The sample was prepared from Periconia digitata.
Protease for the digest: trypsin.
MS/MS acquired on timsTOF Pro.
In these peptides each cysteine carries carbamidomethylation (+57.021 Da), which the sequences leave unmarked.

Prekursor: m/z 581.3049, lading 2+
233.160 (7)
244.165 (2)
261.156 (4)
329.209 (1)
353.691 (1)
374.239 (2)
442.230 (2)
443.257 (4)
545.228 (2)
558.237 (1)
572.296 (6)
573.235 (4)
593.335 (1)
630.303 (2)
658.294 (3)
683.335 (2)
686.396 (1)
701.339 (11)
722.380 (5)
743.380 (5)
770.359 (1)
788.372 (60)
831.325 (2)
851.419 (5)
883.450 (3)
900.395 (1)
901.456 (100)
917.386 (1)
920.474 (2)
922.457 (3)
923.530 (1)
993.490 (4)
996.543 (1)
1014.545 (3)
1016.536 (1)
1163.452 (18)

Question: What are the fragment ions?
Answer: 244.165: y_2 +PK, 443.257: y_5 +AGA, 572.296: y_6 +E, 701.339: y_7 +E, 788.372: y_8 +S, 901.456: y_9 +L, 1014.545: y_10 +I, 261.156: b_2 +FI, 374.239: b_3 +L, 683.335: y_7-H2O, 770.359: y_8-H2O, 883.450: y_9-H2O, 442.230: y_9-H2O++, 996.543: y_10-H2O, 233.160: a_2

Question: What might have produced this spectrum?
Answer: {"FILSEEAGAPK": 0.99}

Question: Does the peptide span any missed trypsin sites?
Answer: The peptide contains none.

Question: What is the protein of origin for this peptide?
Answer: Nitronate monooxygenase domain-containing protein (PDIGIT_LOCUS10700, A0A9W4UM75), residues 228 to 238.

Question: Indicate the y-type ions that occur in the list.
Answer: y2, y5, y6, y7, y8, y9 and y10.

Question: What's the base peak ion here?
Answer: Ion: y_9. m/z: 901.456. Corresponds to the last 9 residues (LSEEAGAPK), charge 1+.